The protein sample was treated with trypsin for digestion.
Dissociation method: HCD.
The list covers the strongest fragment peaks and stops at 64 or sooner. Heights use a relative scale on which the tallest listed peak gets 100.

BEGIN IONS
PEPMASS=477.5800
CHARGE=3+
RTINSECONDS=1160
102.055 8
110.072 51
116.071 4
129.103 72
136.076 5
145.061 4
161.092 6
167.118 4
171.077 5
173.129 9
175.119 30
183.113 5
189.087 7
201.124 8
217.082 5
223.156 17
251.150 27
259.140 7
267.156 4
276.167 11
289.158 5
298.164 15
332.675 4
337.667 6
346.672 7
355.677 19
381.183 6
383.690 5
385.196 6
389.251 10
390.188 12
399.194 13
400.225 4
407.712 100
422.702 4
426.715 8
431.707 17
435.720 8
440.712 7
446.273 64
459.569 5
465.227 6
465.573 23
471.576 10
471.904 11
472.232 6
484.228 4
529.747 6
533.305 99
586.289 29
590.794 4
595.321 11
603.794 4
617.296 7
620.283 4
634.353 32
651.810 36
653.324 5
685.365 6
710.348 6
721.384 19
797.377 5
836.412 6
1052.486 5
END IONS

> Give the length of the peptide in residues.
It contains 13 residues.

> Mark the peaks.
y1 175.119
y2 276.167
y3 389.251
y4 446.273
y5 533.305
y5²⁺ 267.156
y6 634.353
y7 721.384
y8 836.412
y10 1052.486
y11²⁺ 590.794
b2 251.150
b5 595.321
b5²⁺ 298.164
b6 710.348
b6²⁺ 355.677
b7 797.377
b7²⁺ 399.194
y2-NH3 259.140
b5-H2O²⁺ 289.158
b6-H2O²⁺ 346.672
b7-H2O²⁺ 390.188
b8-H2O²⁺ 440.712
b9-H2O²⁺ 484.228
a2 223.156
precursor-H2O³⁺ 471.576
precursor-NH3³⁺ 471.904
int(SG) 145.061
int(ST-CO) 161.092
int(ST-H2O) 171.077
int(ST) 189.087
int(TD) 217.082
imm H 110.072

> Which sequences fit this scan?
HLKTDDSTSGLTR [0.99]

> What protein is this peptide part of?
Claspin (CLSPN, Q9HAW4), residues 1319 to 1331.

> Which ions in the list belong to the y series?
y1, y2, y3, y4, y5, y6, y7, y8, y10 and y11.

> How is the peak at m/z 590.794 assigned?
Peak m/z 590.794 -> y11²⁺: the last 11 residues (KTDDSTSGLTR), charge 2+.